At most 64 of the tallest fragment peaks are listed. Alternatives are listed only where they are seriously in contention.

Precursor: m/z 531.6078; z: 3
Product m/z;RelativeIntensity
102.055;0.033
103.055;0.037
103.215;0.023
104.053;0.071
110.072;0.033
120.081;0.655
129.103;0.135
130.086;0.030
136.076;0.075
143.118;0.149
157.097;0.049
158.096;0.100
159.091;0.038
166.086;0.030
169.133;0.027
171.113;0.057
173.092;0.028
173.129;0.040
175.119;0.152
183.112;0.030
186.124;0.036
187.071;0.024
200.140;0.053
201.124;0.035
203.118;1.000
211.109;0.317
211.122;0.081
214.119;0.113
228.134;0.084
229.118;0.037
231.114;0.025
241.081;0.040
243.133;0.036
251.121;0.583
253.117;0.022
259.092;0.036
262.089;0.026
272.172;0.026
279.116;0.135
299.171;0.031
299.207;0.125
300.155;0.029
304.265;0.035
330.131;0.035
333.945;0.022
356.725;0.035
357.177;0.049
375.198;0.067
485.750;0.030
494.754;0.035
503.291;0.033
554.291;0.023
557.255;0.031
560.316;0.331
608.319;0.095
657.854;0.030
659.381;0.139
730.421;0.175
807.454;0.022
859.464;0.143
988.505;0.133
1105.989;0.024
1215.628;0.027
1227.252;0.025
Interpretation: FMVGGIEEAVGKAER
Assignment confidence: confident, 99%
Alternative assignments: none
Modifications: none
Calculated monoisotopic mass: 1591.8028 Da
Precursor error: -0.8 ppm
Cleavages seen: 10 of 14
Measured neutral mass: 1591.802 Da
Cleavage: one end was not made by the enzyme
Order not shown by the fragments: F1-M2, G4-I6, A13-E14
Matched peaks: 175.119 y1 +R, 375.198 y3 +AE, 503.291 y4 +K, 560.316 y5 +G, 659.381 y6 +V, 730.421 y7 +A, 859.464 y8 +E, 988.505 y9 +E, 494.754 y9 2+, 1215.628 y12 +GGI, 608.319 y12 2+, 657.854 y13 2+ +V, 279.116 b2 +FM, 485.750 y9-H2O 2+, 251.121 a2, 129.103 internal-VG-CO, 143.118 internal-GI-CO, 157.097 internal-VG, 171.113 internal-GI, 186.124 internal-GK, 200.140 internal-KA, 214.119 internal-VGG, 228.134 internal-GGI, 231.114 internal-MV, 241.081 internal-EE-H2O, 243.133 internal-IE, 259.092 internal-EE, 300.155 internal-GIE, 330.131 internal-EEA, 357.177 internal-GGIE, 102.055 immonium E, 104.053 immonium M, 120.081 immonium F

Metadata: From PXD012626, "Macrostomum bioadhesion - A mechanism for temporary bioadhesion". The sample comes from Macrostomum lignano. Conditions of this sample: strain: DV1. Proteolysis was carried out with trypsin. Instrument and fragmentation method: Q Exactive, HCD.